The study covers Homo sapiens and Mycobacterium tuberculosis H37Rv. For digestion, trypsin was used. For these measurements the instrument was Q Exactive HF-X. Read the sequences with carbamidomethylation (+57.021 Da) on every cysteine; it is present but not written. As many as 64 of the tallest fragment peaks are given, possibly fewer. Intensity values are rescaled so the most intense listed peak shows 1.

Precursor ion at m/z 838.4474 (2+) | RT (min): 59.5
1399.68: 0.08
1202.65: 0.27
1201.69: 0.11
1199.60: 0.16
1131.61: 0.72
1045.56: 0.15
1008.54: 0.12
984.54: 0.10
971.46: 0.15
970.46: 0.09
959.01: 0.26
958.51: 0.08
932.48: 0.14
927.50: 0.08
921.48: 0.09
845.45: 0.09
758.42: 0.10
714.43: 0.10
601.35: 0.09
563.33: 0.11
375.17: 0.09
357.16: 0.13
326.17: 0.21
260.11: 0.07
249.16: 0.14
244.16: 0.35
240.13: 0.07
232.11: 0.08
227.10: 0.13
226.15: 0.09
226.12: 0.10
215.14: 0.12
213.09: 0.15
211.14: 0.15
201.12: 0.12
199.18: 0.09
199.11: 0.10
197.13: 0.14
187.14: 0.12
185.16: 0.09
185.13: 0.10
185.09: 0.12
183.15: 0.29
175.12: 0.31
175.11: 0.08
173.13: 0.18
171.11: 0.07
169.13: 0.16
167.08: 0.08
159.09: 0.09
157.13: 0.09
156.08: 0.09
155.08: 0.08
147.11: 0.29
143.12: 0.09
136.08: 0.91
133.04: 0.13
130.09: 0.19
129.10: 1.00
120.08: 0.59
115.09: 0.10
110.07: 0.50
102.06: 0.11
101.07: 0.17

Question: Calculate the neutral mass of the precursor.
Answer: With 1.00728 as the proton mass, (m/z − 1.00728) × 2 = 1674.880 Da.

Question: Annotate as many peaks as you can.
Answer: 101.07 immonium Q | 120.08 immonium F | 133.04 immonium C(cam) | 175.12 y1 | 187.14 a2 | 197.13 b2-H2O | 215.14 b2 | 357.16 b3-H2O | 375.17 b3 | 563.33 y4 | 921.48 y8 | 1131.61 y10 | 1202.65 y11

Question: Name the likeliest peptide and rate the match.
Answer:
1. LTCVAPLSGVDFQLR - 99%